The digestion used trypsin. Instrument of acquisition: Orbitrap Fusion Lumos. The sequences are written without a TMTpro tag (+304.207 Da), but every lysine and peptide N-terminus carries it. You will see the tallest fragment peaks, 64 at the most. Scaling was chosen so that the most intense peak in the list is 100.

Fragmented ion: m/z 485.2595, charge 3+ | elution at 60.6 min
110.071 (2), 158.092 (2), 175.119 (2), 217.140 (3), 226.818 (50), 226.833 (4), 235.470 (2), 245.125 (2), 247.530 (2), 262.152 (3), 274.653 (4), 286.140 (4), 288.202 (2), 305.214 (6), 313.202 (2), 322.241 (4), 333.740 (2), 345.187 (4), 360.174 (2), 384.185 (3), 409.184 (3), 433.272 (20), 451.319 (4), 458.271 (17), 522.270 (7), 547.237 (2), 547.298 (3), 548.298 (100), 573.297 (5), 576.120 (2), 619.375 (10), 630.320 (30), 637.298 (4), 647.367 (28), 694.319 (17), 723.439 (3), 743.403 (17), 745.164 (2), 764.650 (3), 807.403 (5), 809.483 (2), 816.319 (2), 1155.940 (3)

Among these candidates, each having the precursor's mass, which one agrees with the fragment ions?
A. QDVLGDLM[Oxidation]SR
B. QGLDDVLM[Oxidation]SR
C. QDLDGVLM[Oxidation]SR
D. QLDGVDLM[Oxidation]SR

Candidate A. How many b and y ions match? 10 for A, 5 for B, 6 for C and 6 for D.

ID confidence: near certain
Fragment annotation: 175.119: y1, 262.152: y2, 409.184: y3, 522.270: y4, 637.298: y5, 694.319: y6, 807.403: y7, 433.272: b1, 548.298: b2, 647.367: b3, 158.092: y1-NH3, 245.125: y2-NH3, 345.187: y3-CH4SO, 458.271: y4-CH4SO, 573.297: y5-CH4SO, 630.320: y6-CH4SO, 743.403: y7-CH4SO, 619.375: a3, 286.140: LGD internal, 305.214: intact tag